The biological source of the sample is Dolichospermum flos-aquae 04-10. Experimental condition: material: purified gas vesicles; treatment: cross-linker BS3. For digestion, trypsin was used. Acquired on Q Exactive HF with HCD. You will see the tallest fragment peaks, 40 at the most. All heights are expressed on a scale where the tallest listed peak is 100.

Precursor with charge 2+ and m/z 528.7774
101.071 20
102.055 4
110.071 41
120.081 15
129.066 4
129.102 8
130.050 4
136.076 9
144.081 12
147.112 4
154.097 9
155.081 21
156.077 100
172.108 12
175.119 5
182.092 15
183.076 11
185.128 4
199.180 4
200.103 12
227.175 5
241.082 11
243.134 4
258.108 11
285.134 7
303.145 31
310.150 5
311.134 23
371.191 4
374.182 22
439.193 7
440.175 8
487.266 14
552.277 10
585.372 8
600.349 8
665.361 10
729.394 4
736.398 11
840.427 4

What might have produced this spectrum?
QAQELLAFH
Chance of being right: 99%

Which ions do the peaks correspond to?
101.071 a(1), 102.055 imm E, 110.071 imm H, 120.081 imm F, 156.077 y(1), 172.108 a(2), 182.092 b(2)-H2O, 183.076 b(2)-NH3, 185.128 int(LA), 199.180 int(LL-CO), 200.103 b(2), 227.175 int(LL), 243.134 int(EL), 258.108 int(QE), 285.134 y(2)-H2O, 303.145 y(2), 310.150 b(3)-H2O, 311.134 b(3)-NH3, 371.191 int(QEL), 374.182 y(3), 439.193 b(4)-H2O, 440.175 b(4)-NH3, 487.266 y(4), 552.277 b(5)-H2O, 600.349 y(5), 665.361 b(6)-H2O, 729.394 y(6), 736.398 b(7)-H2O, 840.427 y(7)-NH3

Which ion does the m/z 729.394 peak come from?
mz=729.394; ion=y(6); description=the last 6 residues (ELLAFH), charge 1+